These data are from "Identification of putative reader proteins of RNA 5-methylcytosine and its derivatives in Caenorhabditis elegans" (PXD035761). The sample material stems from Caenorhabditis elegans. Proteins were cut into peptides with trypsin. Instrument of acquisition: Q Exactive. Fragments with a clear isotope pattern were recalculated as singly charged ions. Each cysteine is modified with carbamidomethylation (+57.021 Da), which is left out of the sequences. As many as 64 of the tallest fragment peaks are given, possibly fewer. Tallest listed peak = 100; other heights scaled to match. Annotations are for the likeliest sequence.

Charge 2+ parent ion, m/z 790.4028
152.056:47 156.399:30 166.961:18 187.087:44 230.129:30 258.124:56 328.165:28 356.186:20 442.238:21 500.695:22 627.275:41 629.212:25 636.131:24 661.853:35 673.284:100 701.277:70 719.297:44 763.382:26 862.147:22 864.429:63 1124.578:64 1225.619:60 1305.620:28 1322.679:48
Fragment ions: 230.129 is a2 | 258.124 is b2 | 661.853 is y12++ | 763.382 is y7 | 864.429 is y8 | 1124.578 is y10 | 1225.619 is y11 | 1322.679 is y12
Putative peptide: AWPTFITDIVDSSK (confidence 0.90)
Modifications: none | Error: -1.2 ppm | Bond coverage: 5 of 13 | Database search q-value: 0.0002 | Source protein: Importin N-terminal domain-containing protein (xpo-1, Q23089)